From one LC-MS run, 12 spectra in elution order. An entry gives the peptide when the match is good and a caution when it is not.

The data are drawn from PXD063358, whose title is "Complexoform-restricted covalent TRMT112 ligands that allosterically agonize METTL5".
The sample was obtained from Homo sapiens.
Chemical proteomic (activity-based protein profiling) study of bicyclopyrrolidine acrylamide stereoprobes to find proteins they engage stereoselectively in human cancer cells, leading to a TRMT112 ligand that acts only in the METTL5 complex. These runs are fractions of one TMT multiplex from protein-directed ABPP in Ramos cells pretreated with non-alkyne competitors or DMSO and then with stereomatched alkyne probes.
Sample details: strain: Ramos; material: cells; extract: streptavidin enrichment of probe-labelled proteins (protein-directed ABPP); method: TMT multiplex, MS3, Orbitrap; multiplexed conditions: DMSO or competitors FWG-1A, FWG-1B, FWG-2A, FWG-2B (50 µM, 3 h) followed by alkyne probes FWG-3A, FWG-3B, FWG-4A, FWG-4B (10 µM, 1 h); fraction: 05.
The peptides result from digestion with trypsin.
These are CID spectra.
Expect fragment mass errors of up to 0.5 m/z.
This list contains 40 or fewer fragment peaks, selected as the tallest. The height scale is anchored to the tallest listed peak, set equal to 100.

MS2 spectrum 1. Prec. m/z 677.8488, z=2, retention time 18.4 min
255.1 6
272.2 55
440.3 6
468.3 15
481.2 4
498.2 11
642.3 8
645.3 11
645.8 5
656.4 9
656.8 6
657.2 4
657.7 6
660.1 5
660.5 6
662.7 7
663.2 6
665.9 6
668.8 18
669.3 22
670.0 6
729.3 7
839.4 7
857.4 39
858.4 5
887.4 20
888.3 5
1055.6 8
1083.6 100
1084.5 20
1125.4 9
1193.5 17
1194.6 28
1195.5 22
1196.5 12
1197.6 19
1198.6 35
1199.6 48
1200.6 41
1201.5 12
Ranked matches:
1) [TMTpro]-YSSSQPEPR: almost certain
Precursor error: -1.4 ppm | Bonds covered: 5 of 8 | Protein: Serine/threonine-protein kinase Chk1 (CHEK1, O14757) | Protein positions: 314-322 | Organism: Homo sapiens
Identified fragments:
255.1 6 y(2)-NH3
272.2 55 y(2)
440.3 6 a(1)
468.3 15 b(1)
481.2 4 y(4)-NH3
498.2 11 y(4)
642.3 8 b(3)
645.3 11 ?
645.8 5 ?
656.4 9 ?
656.8 6 ?
657.2 4 ?
657.7 6 ?
660.1 5 ?
660.5 6 ?
662.7 7 ?
663.2 6 ?
665.9 6 ?
668.8 18 parent-H2O²⁺
669.3 22 ?
670.0 6 ?
729.3 7 b(4)
839.4 7 b(5)-H2O
857.4 39 b(5)
858.4 5 b(5) 13C
887.4 20 y(8)
888.3 5 y(8) 13C
1055.6 8 a(7)
1083.6 100 b(7)
1084.5 20 b(7) 13C
1125.4 9 ?
1193.5 17 ?
1194.6 28 ?
1195.5 22 ?
1196.5 12 ?
1197.6 19 ?
1198.6 35 ?
1199.6 48 ?
1200.6 41 ?
1201.5 12 ?

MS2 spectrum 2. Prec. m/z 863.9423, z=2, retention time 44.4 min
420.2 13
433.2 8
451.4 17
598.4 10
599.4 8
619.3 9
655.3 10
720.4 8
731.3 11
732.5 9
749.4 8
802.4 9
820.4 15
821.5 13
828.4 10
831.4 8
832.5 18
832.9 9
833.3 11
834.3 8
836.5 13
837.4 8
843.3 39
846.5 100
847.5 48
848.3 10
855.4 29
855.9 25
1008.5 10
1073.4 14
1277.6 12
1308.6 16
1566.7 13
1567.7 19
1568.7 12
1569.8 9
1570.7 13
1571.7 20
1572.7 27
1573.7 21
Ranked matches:
1) [TMTpro]-DSENDTYFK[TMTpro]: highly likely
Precursor error: -0.4 ppm | Bonds covered: 3 of 8 | Protein: Nesprin-2 (SYNE2, Q8WXH0) | Protein positions: 319-327 | Organism: Homo sapiens
Identified fragments:
420.2 13 b(1)
433.2 8 y(1)-H2O
451.4 17 y(1)
598.4 10 y(2)
599.4 8 ?
619.3 9 ?
655.3 10 ?
720.4 8 ?
731.3 11 ?
732.5 9 ?
749.4 8 ?
802.4 9 ?
820.4 15 ?
821.5 13 ?
828.4 10 ?
831.4 8 ?
832.5 18 ?
832.9 9 ?
833.3 11 ?
834.3 8 ?
836.5 13 ?
837.4 8 ?
843.3 39 ?
846.5 100 ?
847.5 48 ?
848.3 10 ?
855.4 29 ?
855.9 25 ?
1008.5 10 ?
1073.4 14 ?
1277.6 12 ?
1308.6 16 ?
1566.7 13 ?
1567.7 19 ?
1568.7 12 ?
1569.8 9 ?
1570.7 13 ?
1571.7 20 ?
1572.7 27 ?
1573.7 21 ?

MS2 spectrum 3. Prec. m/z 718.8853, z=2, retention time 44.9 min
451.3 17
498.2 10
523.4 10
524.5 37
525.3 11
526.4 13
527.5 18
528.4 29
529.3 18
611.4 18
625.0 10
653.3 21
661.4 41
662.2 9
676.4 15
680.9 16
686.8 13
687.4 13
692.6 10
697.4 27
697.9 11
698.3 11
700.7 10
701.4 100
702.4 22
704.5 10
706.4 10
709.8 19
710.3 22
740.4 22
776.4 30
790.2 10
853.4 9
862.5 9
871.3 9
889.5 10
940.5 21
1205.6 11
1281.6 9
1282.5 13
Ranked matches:
1) [TMTpro]-GSLVDIGSGDGR: highly likely
Precursor error: -2.2 ppm | Bonds covered: 2 of 11 | Protein: ATP synthase subunit C lysine N-methyltransferase (ATPSCKMT, Q6P4H8) | Protein positions: 90-101 | Organism: Homo sapiens
Identified fragments:
451.3 17 ?
498.2 10 ?
523.4 10 ?
524.5 37 ?
525.3 11 ?
526.4 13 ?
527.5 18 ?
528.4 29 ?
529.3 18 ?
611.4 18 ?
625.0 10 ?
653.3 21 ?
661.4 41 b(4) or y(7)
662.2 9 ?
676.4 15 ?
680.9 16 ?
686.8 13 ?
687.4 13 ?
692.6 10 ?
697.4 27 ?
697.9 11 ?
698.3 11 ?
700.7 10 ?
701.4 100 ?
702.4 22 ?
704.5 10 ?
706.4 10 ?
709.8 19 parent-H2O²⁺
710.3 22 ?
740.4 22 ?
776.4 30 b(5) or y(8)
790.2 10 ?
853.4 9 ?
862.5 9 ?
871.3 9 ?
889.5 10 b(6)
940.5 21 ?
1205.6 11 b(10)
1281.6 9 ?
1282.5 13 ?

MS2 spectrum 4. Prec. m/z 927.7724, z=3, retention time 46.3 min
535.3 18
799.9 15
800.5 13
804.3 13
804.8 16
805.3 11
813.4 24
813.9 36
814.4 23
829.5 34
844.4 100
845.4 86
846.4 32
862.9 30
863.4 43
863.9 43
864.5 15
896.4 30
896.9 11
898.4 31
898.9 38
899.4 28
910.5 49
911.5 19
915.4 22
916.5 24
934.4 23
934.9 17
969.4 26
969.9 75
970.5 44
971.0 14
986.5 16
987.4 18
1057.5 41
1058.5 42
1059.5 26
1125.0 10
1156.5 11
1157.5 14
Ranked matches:
1) [TMTpro]-AFSTAGSSGSDESHVAAAPPDIC[Carbamidomethyl]SR: highly likely
Precursor error: -1.5 ppm | Bonds covered: 7 of 24 | Protein: Cobalamin trafficking protein CblD (MMADHC, Q9H3L0) | Protein positions: 30-54 | Organism: Homo sapiens
Identified fragments:
535.3 18 y(4)
799.9 15 ?
800.5 13 ?
804.3 13 ?
804.8 16 ?
805.3 11 ?
813.4 24 ?
813.9 36 b(14)²⁺
814.4 23 ?
829.5 34 ?
844.4 100 y(7)
845.4 86 ?
846.4 32 ?
862.9 30 ?
863.4 43 b(15)²⁺
863.9 43 ?
864.5 15 ?
896.4 30 ?
896.9 11 ?
898.4 31 ?
898.9 38 b(16)²⁺
899.4 28 ?
910.5 49 ?
911.5 19 ?
915.4 22 y(8)
916.5 24 ?
934.4 23 b(17)²⁺
934.9 17 ?
969.4 26 ?
969.9 75 b(18)²⁺
970.5 44 ?
971.0 14 ?
986.5 16 y(9)
987.4 18 ?
1057.5 41 y(10)
1058.5 42 ?
1059.5 26 ?
1125.0 10 ?
1156.5 11 y(11)
1157.5 14 b(10)

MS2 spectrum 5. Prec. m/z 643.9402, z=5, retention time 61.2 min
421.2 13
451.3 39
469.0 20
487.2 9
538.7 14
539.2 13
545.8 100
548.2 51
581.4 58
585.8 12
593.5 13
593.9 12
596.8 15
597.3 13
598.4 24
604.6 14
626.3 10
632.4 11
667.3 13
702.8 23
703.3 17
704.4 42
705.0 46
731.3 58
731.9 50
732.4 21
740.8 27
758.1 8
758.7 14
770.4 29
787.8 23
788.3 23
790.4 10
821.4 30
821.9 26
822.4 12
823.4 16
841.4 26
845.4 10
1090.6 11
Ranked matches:
1) [TMTpro]-EPNAEVPRPIPHIGPDYIPTEEERR: highly likely
Precursor error: -1.5 ppm | Bonds covered: 6 of 24 | Protein: OCIA domain-containing protein 1 (OCIAD1, Q9NX40) | Protein positions: 9-33 | Organism: Homo sapiens
Identified fragments:
421.2 13 ?
451.3 39 ?
469.0 20 ?
487.2 9 ?
538.7 14 ?
539.2 13 ?
545.8 100 ?
548.2 51 b(12)³⁺
581.4 58 ?
585.8 12 ?
593.5 13 ?
593.9 12 ?
596.8 15 y(9)²⁺
597.3 13 ?
598.4 24 ?
604.6 14 ?
626.3 10 ?
632.4 11 ?
667.3 13 ?
702.8 23 y(11)²⁺
703.3 17 ?
704.4 42 b(10)²⁺
705.0 46 ?
731.3 58 y(12)²⁺
731.9 50 ?
732.4 21 ?
740.8 27 ?
758.1 8 ?
758.7 14 ?
770.4 29 ?
787.8 23 ?
788.3 23 y(13)²⁺
790.4 10 ?
821.4 30 b(12)²⁺
821.9 26 ?
822.4 12 ?
823.4 16 ?
841.4 26 ?
845.4 10 b(5)
1090.6 11 ?

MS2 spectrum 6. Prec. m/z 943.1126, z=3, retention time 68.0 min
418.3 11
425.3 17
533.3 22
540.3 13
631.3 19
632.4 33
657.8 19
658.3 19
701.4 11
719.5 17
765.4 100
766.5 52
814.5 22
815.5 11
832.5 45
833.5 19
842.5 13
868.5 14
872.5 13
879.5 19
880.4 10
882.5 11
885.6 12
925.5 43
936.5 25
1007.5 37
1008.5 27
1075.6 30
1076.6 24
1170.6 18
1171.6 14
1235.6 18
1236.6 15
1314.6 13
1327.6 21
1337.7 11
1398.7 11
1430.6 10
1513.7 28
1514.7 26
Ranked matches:
1) [TMTpro]-IDVSINEC[Carbamidomethyl]YDGSYAGNPQDIHR: almost certain
Precursor error: -1.6 ppm | Bonds covered: 17 of 21 | Protein: Polycomb protein SUZ12 (SUZ12, Q15022) | Protein positions: 487-508 | Organism: Homo sapiens
Identified fragments:
418.3 11 b(1)
425.3 17 y(3)
533.3 22 b(2)
540.3 13 y(4)
631.3 19 ?
632.4 33 b(3)
657.8 19 ?
658.3 19 y(12)²⁺
701.4 11 b(4)-H2O
719.5 17 b(4)
765.4 100 y(6)
766.5 52 y(6) 13C
814.5 22 b(5)-H2O
815.5 11 b(5)-H2O 13C
832.5 45 b(5)
833.5 19 b(5) 13C
842.5 13 ?
868.5 14 ?
872.5 13 ?
879.5 19 y(7)
880.4 10 y(7) 13C
882.5 11 ?
885.6 12 ?
925.5 43 ?
936.5 25 y(8)
1007.5 37 y(9)
1008.5 27 y(9) 13C
1075.6 30 b(7)
1076.6 24 b(7) 13C
1170.6 18 y(10)
1171.6 14 y(10) 13C
1235.6 18 b(8)
1236.6 15 b(8) 13C
1314.6 13 y(12)
1327.6 21 b(21)²⁺
1337.7 11 ?
1398.7 11 b(9)
1430.6 10 ?
1513.7 28 b(10)
1514.7 26 b(10) 13C

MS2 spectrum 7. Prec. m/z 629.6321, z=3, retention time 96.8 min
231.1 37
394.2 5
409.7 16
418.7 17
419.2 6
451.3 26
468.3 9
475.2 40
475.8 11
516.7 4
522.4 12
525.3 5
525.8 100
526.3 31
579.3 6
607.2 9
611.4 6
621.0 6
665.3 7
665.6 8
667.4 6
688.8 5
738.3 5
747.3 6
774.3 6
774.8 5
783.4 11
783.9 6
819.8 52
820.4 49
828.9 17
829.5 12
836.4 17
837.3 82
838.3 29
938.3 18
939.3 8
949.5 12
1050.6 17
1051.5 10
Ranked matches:
1) [TMTpro]-MVETALTPDAC[Carbamidomethyl]YPD: highly likely
Precursor error: -0.9 ppm | Bonds covered: 6 of 13 | Protein: Immunoglobulin J chain (JCHAIN, P01591) | Protein positions: 146-159 | Organism: Homo sapiens
Identified fragments:
231.1 37 y(2)
394.2 5 y(3)
409.7 16 ?
418.7 17 ?
419.2 6 ?
451.3 26 ?
468.3 9 ?
475.2 40 b(6)²⁺
475.8 11 ?
516.7 4 ?
522.4 12 ?
525.3 5 ?
525.8 100 b(7)²⁺
526.3 31 ?
579.3 6 ?
607.2 9 y(5)-H2O
611.4 6 ?
621.0 6 ?
665.3 7 ?
665.6 8 ?
667.4 6 b(10)²⁺
688.8 5 ?
738.3 5 b(11)-H2O²⁺
747.3 6 ?
774.3 6 ?
774.8 5 ?
783.4 11 ?
783.9 6 ?
819.8 52 b(12)-H2O²⁺
820.4 49 ?
828.9 17 b(12)²⁺
829.5 12 ?
836.4 17 b(5)
837.3 82 y(7)
838.3 29 y(7) 13C
938.3 18 y(8)
939.3 8 y(8) 13C
949.5 12 b(6)
1050.6 17 b(7)
1051.5 10 ?

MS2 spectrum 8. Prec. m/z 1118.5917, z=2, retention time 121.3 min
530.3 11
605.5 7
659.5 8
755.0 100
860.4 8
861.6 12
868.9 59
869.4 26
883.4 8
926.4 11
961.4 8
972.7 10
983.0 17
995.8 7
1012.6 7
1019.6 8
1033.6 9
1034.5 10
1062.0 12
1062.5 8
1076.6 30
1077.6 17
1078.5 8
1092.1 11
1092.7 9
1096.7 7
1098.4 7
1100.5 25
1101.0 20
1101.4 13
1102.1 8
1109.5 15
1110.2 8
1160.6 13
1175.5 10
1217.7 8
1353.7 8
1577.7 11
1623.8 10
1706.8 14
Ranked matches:
1) [Acetyl]-AGTLDLDK[TMTpro]GC[Carbamidomethyl]TVEELLR: almost certain
Precursor error: -2.4 ppm | Bonds covered: 11 of 16 | Protein: RAS guanyl-releasing protein 2 (RASGRP2, Q7LDG7) | Protein positions: 2-18 | Organism: Homo sapiens
Identified fragments:
530.3 11 y(4)
605.5 7 ?
659.5 8 y(5)
755.0 100 y(10)²⁺
860.4 8 ?
861.6 12 ?
868.9 59 y(12)²⁺
869.4 26 ?
883.4 8 ?
926.4 11 y(13)²⁺
961.4 8 ?
972.7 10 ?
983.0 17 y(14)²⁺
995.8 7 ?
1012.6 7 ?
1019.6 8 y(8)
1033.6 9 y(15)²⁺
1034.5 10 ?
1062.0 12 y(16)²⁺
1062.5 8 ?
1076.6 30 y(9)
1077.6 17 y(9) 13C
1078.5 8 ?
1092.1 11 ?
1092.7 9 ?
1096.7 7 ?
1098.4 7 ?
1100.5 25 ?
1101.0 20 ?
1101.4 13 ?
1102.1 8 ?
1109.5 15 parent-H2O²⁺
1110.2 8 ?
1160.6 13 b(8)
1175.5 10 ?
1217.7 8 b(9)
1353.7 8 ?
1577.7 11 b(12)
1623.8 10 y(11)
1706.8 14 b(13)

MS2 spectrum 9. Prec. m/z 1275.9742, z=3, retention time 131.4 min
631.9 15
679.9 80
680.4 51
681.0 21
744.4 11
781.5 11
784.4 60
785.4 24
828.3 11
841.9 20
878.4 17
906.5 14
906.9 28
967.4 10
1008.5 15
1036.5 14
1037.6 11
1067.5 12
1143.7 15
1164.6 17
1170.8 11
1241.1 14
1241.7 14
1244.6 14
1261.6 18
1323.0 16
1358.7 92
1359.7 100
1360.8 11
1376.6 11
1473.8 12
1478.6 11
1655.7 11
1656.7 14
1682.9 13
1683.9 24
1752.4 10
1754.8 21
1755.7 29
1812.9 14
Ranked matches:
1) [TMTpro]-FQNSSVEDDDDVVFIEPVQPPPPSVPVVADQR: highly likely
Precursor error: -1.6 ppm | Bonds covered: 12 of 31 | Protein: Zinc finger MYM-type protein 2 (ZMYM2, Q9UBW7) | Protein positions: 49-80 | Organism: Homo sapiens
Identified fragments:
631.9 15 ?
679.9 80 y(13)²⁺
680.4 51 ?
681.0 21 ?
744.4 11 y(14)²⁺
781.5 11 b(4)
784.4 60 y(7)
785.4 24 y(7) 13C
828.3 11 b(12)²⁺
841.9 20 y(16)²⁺
878.4 17 ?
906.5 14 ?
906.9 28 y(17)²⁺
967.4 10 b(6)
1008.5 15 ?
1036.5 14 y(19)²⁺
1037.6 11 ?
1067.5 12 y(10)
1143.7 15 ?
1164.6 17 y(11)
1170.8 11 b(18)²⁺
1241.1 14 ?
1241.7 14 y(23)-H2O²⁺
1244.6 14 y(12)-NH3
1261.6 18 y(12)
1323.0 16 ?
1358.7 92 y(13)
1359.7 100 ?
1360.8 11 ?
1376.6 11 ?
1473.8 12 ?
1478.6 11 ?
1655.7 11 b(12)
1656.7 14 b(12) 13C
1682.9 13 y(16)
1683.9 24 ?
1752.4 10 ?
1754.8 21 b(13)
1755.7 29 b(13) 13C
1812.9 14 ?

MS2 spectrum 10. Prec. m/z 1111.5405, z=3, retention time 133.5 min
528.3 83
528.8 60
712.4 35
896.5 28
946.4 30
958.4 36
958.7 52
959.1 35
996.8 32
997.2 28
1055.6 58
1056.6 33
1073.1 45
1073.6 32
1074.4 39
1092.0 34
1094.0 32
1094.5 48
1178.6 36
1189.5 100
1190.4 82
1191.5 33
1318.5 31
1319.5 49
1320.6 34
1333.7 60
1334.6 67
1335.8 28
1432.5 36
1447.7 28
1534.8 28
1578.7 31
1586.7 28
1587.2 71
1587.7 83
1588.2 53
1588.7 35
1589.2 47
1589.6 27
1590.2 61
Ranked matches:
1) [Acetyl]-SSEDREAQEDELLALASIYDGDEFRK[TMTpro]: about even
Identified fragments:
528.3 83 ?
528.8 60 ?
712.4 35 ?
896.5 28 ?
946.4 30 ?
958.4 36 y(22)³⁺
958.7 52 ?
959.1 35 ?
996.8 32 y(23)³⁺
997.2 28 ?
1055.6 58 y(6)
1056.6 33 y(6) 13C
1073.1 45 ?
1073.6 32 ?
1074.4 39 b(9)
1092.0 34 ?
1094.0 32 ?
1094.5 48 ?
1178.6 36 ?
1189.5 100 b(10)
1190.4 82 b(10) 13C
1191.5 33 ?
1318.5 31 b(11)
1319.5 49 ?
1320.6 34 ?
1333.7 60 y(8)
1334.6 67 ?
1335.8 28 ?
1432.5 36 ?
1447.7 28 ?
1534.8 28 ?
1578.7 31 ?
1586.7 28 y(11)-H2O
1587.2 71 ?
1587.7 83 ?
1588.2 53 ?
1588.7 35 ?
1589.2 47 ?
1589.6 27 ?
1590.2 61 ?

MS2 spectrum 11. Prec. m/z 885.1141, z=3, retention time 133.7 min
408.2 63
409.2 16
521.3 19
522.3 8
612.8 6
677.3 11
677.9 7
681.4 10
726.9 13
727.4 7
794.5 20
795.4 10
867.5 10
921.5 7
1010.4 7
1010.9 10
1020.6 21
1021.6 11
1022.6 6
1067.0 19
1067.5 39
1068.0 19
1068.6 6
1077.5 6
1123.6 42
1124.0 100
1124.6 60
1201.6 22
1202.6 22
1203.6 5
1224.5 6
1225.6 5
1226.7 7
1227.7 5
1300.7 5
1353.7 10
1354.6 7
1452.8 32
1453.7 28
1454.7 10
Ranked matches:
1) [TMTpro]-EGQGSSAVGFEVPQQDVILPEY: highly likely
Precursor error: -1.5 ppm | Bonds covered: 9 of 21 | Protein: Calcium/calmodulin-dependent protein kinase type IV (CAMK4, Q16566) | Protein positions: 452-473 | Organism: Homo sapiens
Identified fragments:
408.2 63 y(3)
409.2 16 y(3) 13C
521.3 19 y(4)
522.3 8 y(4) 13C
612.8 6 b(10)²⁺
677.3 11 b(11)²⁺
677.9 7 ?
681.4 10 ?
726.9 13 b(12)²⁺
727.4 7 ?
794.5 20 ?
795.4 10 ?
867.5 10 ?
921.5 7 b(7)
1010.4 7 ?
1010.9 10 b(17)²⁺
1020.6 21 b(8)
1021.6 11 b(8) 13C
1022.6 6 ?
1067.0 19 ?
1067.5 39 b(18)²⁺
1068.0 19 ?
1068.6 6 ?
1077.5 6 b(9)
1123.6 42 ?
1124.0 100 b(19)²⁺
1124.6 60 ?
1201.6 22 y(10)
1202.6 22 ?
1203.6 5 ?
1224.5 6 b(10)
1225.6 5 b(10) 13C
1226.7 7 ?
1227.7 5 ?
1300.7 5 y(11)
1353.7 10 b(11)
1354.6 7 b(11) 13C
1452.8 32 b(12)
1453.7 28 b(12) 13C
1454.7 10 ?

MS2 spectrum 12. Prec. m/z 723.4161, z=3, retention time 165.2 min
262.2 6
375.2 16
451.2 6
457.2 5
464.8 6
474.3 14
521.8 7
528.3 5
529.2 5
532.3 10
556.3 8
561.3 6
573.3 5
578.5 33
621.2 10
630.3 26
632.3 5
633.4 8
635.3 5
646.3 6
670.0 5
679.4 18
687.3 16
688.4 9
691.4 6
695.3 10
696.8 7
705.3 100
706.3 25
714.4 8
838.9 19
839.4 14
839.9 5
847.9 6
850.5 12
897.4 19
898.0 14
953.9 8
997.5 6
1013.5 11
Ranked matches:
1) [TMTpro]-VANILINLYGM[Oxidation]TAVLSR: almost certain
Precursor error: -4.4 ppm | Bonds covered: 8 of 16 | Protein: Complex I assembly factor ACAD9, mitochondrial (ACAD9, Q9H845) | Protein positions: 533-549 | Organism: Homo sapiens
Identified fragments:
262.2 6 y(2)
375.2 16 y(3)
451.2 6 ?
457.2 5 ?
464.8 6 ?
474.3 14 y(4)
521.8 7 ?
528.3 5 y(5)-NH3
529.2 5 ?
532.3 10 ?
556.3 8 ?
561.3 6 a(3)
573.3 5 ?
578.5 33 b(8)²⁺
621.2 10 y(11)²⁺
630.3 26 ?
632.3 5 ?
633.4 8 ?
635.3 5 ?
646.3 6 y(6)
670.0 5 ?
679.4 18 b(10)-H2O²⁺
687.3 16 ?
688.4 9 ?
691.4 6 ?
695.3 10 ?
696.8 7 ?
705.3 100 ?
706.3 25 ?
714.4 8 ?
838.9 19 ?
839.4 14 ?
839.9 5 ?
847.9 6 ?
850.5 12 y(8)
897.4 19 b(14)²⁺
898.0 14 ?
953.9 8 b(15)²⁺
997.5 6 b(16)²⁺
1013.5 11 y(9)